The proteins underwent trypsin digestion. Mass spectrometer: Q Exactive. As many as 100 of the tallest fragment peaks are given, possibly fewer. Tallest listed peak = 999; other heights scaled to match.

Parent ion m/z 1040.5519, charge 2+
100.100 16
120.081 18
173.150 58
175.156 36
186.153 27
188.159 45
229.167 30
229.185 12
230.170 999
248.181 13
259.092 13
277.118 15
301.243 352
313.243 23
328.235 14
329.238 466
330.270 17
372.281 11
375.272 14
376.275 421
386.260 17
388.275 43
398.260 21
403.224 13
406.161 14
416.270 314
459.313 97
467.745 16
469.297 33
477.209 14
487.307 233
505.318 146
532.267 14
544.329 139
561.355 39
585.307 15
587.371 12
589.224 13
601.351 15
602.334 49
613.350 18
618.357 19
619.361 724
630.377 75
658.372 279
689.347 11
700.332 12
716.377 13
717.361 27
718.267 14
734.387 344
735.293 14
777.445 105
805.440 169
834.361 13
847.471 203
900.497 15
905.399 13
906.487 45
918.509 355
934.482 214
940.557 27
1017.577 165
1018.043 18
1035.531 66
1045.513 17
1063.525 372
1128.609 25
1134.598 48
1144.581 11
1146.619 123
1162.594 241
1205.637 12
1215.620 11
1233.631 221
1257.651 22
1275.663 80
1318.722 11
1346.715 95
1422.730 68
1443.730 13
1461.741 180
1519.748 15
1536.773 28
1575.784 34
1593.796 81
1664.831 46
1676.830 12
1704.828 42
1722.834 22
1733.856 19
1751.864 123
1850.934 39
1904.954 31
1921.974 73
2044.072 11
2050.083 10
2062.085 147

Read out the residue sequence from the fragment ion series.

The precursor sits at m/z 1040.5519 with charge 2+, so the neutral mass is 2079.089 Da.

y fragments, read from the C-terminus, starting with one water and one proton (19.018):
y1 376.275: +357.257 = K(+229.16)
y2 505.318: +129.043 = E
y3 619.361: +114.043 = N
y4 734.387: +115.026 = D
y5 847.471: +113.084 = L/I
y6 918.509: +71.038 = A
y7 1017.577: +99.068 = V
y8 1146.619: +129.042 = E
y9 1275.663: +129.044 = E
y10 1422.730: +147.067 = F
y11 1536.773: +114.043 = N
y12 1593.796: +57.023 = G
y13 1664.831: +71.035 = A
y14 1751.864: +87.033 = S
Intact peptide (MH+) less the final y ion: 328.23 = V with the terminal +229.16

b ions in order from the N-terminus, measured from a proton (1.007):
b1 329.238: +328.231 = V with the terminal +229.16
b2 416.270: +87.032 = S
b3 487.307: +71.037 = A
b4 544.329: +57.022 = G
b5 658.372: +114.043 = N
b6 805.440: +147.068 = F
b7 934.482: +129.042 = E
b8 1063.525: +129.043 = E
b9 1162.594: +99.069 = V
b10 1233.631: +71.037 = A
b11 1346.715: +113.084 = L/I
b12 1461.741: +115.026 = D
b13 1575.784: +114.043 = N
b14 1704.828: +129.044 = E
Beyond the last b ion, up to the whole peptide (MH+, less water): 357.26 = K(+229.16)

(tmt)-VSAGNFEEVAIDNEK(tmt) is the matched peptide, and its calculated mass is 2079.089 Da. The mass differences alone cannot distinguish L from I.

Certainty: 99%
Peak annotations:
* 120.081 = Imm-F
* 230.170 = cleaved tag
* 259.092 = internal EE
* 277.118 = internal FE
* 301.243 = a1
* 329.238 = b1
* 376.275 = y1
* 388.275 = a2
* 398.260 = b2-H2O
* 406.161 = internal FEE
* 416.270 = b2
* 459.313 = a3
* 469.297 = b3-H2O
* 487.307 = b3
* 505.318 = y2
* 544.329 = b4
* 601.351 = y3-H2O
* 602.334 = y3-NH3
* 619.361 = y3
* 630.377 = a5
* 658.372 = b5
* 716.377 = y4-H2O
* 717.361 = y4-NH3
* 734.387 = y4
* 777.445 = a6
* 805.440 = b6
* 847.471 = y5
* 900.497 = y6-H2O
* 906.487 = a7
* 918.509 = y6
* 934.482 = b7
* 1017.577 = y7
* 1035.531 = a8
* 1045.513 = b8-H2O
* 1063.525 = b8
* 1128.609 = y8-H2O
* 1134.598 = a9
* 1144.581 = b9-H2O
* 1146.619 = y8
* 1162.594 = b9
* 1205.637 = a10
* 1215.620 = b10-H2O
* 1233.631 = b10
* 1257.651 = y9-H2O
* 1275.663 = y9
* 1318.722 = a11
* 1346.715 = b11
* 1422.730 = y10
* 1443.730 = b12-H2O
* 1461.741 = b12
* 1519.748 = y11-NH3
* 1536.773 = y11
* 1575.784 = b13
* 1593.796 = y12
* 1664.831 = y13
* 1676.830 = a14
* 1704.828 = b14
* 1733.856 = y14-H2O
* 1751.864 = y14